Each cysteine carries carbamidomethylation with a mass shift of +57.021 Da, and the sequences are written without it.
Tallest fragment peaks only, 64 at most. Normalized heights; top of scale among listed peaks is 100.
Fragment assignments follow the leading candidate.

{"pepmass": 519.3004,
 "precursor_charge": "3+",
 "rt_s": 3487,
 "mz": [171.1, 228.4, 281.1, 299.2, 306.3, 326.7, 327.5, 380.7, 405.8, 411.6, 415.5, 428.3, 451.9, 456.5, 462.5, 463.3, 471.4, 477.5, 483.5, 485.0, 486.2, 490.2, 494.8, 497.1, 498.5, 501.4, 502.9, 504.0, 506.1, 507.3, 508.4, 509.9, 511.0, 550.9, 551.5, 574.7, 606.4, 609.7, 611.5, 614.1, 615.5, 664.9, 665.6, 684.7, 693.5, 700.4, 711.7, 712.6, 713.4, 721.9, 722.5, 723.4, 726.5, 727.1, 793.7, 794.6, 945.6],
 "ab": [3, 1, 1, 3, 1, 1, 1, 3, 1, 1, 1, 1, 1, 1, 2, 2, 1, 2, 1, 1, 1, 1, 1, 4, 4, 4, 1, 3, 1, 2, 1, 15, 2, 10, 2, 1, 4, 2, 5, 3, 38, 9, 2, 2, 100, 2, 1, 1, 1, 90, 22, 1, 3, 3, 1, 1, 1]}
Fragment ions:
498.5 → y4
611.5 → y5
726.5 → y6
550.9 → y9++
615.5 → y10++
664.9 → y11++
693.5 → y12++
721.9 → y13++
171.1 → b2
606.4 → y10-H2O++
684.7 → y12-H2O++
299.2 → a4
ID: LGGVEFNIDLPNK[+6.0201]K[+6.0201]
Reliability: 0.99
Modified residues: a heavy SILAC label on K13 and a heavy SILAC label on K14; Molecular formula: C58[13C]12H114N18O21; Monoisotopic mass: 1554.8809 Da; Matched intensity: 71%; Bonds covered: 8 of 13; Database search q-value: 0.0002; Source protein: Copper transport protein ATOX1 (Atox1, O08997); Protein positions: 26-39; Precursor neutral mass: 1554.879 Da; Residues whose order the peaks leave open: F6-I8, P11-K14

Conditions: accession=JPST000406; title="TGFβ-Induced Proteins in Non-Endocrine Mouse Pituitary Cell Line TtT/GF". The biological source of the sample is Mus musculus. Sample conditions: strain: TtT/GF; material: cultured cells; silac mix: vehicle (light) and SB431542 TGFβ receptor I inhibitor (heavy); fraction: fraction 21. Digest: trypsin. The measurements were made on LTQ Orbitrap. Fragment masses are of low resolution, good to about 0.5 m/z.